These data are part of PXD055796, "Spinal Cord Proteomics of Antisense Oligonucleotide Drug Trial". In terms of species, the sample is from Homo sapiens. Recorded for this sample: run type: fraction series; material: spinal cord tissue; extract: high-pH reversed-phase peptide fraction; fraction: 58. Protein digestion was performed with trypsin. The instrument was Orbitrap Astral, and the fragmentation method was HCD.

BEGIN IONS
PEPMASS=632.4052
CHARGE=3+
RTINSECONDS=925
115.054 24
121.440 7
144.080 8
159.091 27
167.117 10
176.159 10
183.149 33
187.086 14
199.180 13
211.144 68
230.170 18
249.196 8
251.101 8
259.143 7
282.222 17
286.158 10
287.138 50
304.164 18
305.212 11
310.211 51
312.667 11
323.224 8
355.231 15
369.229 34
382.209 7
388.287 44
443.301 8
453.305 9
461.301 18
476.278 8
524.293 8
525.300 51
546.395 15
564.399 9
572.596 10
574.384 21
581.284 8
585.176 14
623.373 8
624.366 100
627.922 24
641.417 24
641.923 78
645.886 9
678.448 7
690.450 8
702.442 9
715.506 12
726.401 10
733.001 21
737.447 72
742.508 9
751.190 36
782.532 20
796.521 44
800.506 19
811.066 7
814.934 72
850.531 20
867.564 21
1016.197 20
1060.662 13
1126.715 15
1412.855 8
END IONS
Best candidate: (tmtpro)-GYVIIK(tmtpro)PLVWV
P(correct): 99%
Modified residues: a TMTpro tag on the N-terminus and a TMTpro tag on K6 | Monoisotopic mass: 1894.1941 Da | Backbone bonds with an ion: 7 of 10 | Protein: Serum amyloid P-component (APCS, P02743) | Protein positions: 213-223 | Taxon: Homo sapiens | Observed mass: 1894.194 Da | Stretches of unproven order: G1-Y2, L8-V9, W10-V11
Explained peaks:
- imm(W), 159.09
- y2, 304.16
- whole tag, 305.21
- internal PLV, 310.21
- b2, 525.30
- b3, 624.37
- y8-NH3^2, 627.92
- b6^2, 641.92
- b7^2, 690.45
- b4, 737.45
- internal K(tmtpro)PLV, 742.51
- b9^2, 796.52
- b5, 850.53